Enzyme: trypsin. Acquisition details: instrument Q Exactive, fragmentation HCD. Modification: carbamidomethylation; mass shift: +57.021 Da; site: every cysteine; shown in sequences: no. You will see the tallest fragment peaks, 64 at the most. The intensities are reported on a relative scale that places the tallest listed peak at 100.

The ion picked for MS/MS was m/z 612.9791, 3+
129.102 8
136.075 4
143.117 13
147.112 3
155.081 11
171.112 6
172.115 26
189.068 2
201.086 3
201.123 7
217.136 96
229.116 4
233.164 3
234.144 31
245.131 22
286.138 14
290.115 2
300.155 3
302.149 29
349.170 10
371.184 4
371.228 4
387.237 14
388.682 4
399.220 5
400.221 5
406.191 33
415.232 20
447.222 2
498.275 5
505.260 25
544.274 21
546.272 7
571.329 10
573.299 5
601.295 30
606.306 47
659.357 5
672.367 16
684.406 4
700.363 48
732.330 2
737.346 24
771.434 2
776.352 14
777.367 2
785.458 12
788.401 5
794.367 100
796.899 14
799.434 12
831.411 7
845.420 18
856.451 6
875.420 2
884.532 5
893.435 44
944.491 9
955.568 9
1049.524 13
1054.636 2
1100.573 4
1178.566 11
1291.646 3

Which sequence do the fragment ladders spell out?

Neutral precursor mass: 1835.915 Da, from m/z 612.9791 at charge 3+.

y series read C-terminus first; origin at water plus a proton (19.018):
y1 147.112: +128.094 = K
y2 234.144: +87.032 = S
y3 349.170: +115.026 = D
y4 406.191: +57.021 = G
y5 505.260: +99.069 = V
y6 606.306: +101.046 = T
y7 737.346: +131.040 = M
y8 794.367: +57.021 = G
y9 893.435: +99.068 = V
y ion 1049.524: +156.089 = a gap that may be R, or G + V (this step gives no order)
y ion 1178.566: +129.042 = E
y ion 1291.646: +113.080 = L/I
Whole peptide (MH+) minus the last y ion: 545.28 = a gap of unknown composition

Start at 1.007 (a proton) and follow the b series from the N-terminus:
b2 245.131: +244.124 = a gap that may be F + P, or L/I + M (this step gives no order)
b ion 546.272: +301.141 = a gap of unknown composition
b ion 659.357: +113.085 = L/I
b ion 788.401: +129.044 = E
b ion 845.420: +57.019 = G
b ion 944.491: +99.071 = V
b ion 1100.573: +156.082 = a gap that may be R, or G + V (this step gives no order)

From these steps alone: [gap 244.124][gap 301.141]LEGVVGMTVGDSK. Read L as L or I.

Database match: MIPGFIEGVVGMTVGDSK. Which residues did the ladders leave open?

MI accounts for the 244.124 gap (calc. 244.125).
PGF accounts for the 301.141 gap (calc. 301.143).
The peptide's calculated mass is 1835.916 Da.

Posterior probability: 99%
Ion assignments:
794.367  y8+
217.136  a2+
606.306  y6+
893.435  y9+
406.191  y4+
234.144  y2+
601.295  int PGFIEG
302.149  int PGF
505.260  y5+
737.346  y7+
245.131  b2+
544.274  int PGFIE
415.232  int IPGF
845.420  b8+
776.352  y8-H2O+
796.899  y16++
286.138  int EGV
1049.524  y11+
1178.566  y12+
155.081  int PG
349.170  y3+
944.491  b9+
129.102  y1-H2O+
201.123  int TV
546.272  b5+
399.220  int IEGV
788.401  b7+
659.357  b6+
388.682  y8-H2O++
1100.573  b11+
147.112  y1+
1291.646  y13+
300.155  int IEG
447.222  y9++
875.420  y9-H2O+
189.068  int GM
290.115  int GMT